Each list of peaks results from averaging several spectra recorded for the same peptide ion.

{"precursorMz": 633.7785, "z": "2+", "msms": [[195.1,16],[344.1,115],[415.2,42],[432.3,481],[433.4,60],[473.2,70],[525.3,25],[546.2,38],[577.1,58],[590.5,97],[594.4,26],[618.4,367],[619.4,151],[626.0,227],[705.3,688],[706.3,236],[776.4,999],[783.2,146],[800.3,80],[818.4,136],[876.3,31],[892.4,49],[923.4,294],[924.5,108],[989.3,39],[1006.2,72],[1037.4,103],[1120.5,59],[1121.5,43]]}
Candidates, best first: {"DNNFASWGNNK": "confident, 99%"}
Modifications: none
Elemental formula: C54H75N17O19
Calculated mass: 1265.5425 Da
Matched intensity: 83%
Cleavages seen: 8 of 10
Fragment ions: {"b3": 344.1, "y4-17": 415.2, "y4": 432.3, "y4 isotope": 433.4, "b4-18": 473.2, "y5": 618.4, "y5 isotope": 619.4, "y6": 705.3, "y6 isotope": 706.3, "y7": 776.4, "b7-17": 818.4, "b8": 892.4, "y8": 923.4, "y8 isotope": 924.5, "b9-17": 989.3, "y9": 1037.4, "b10": 1120.5, "b10 isotope": 1121.5}

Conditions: Organism of origin: Plasmodium falciparum. The data were collected using CID fragmentation. Fragment masses are of low resolution, good to about 0.5 m/z.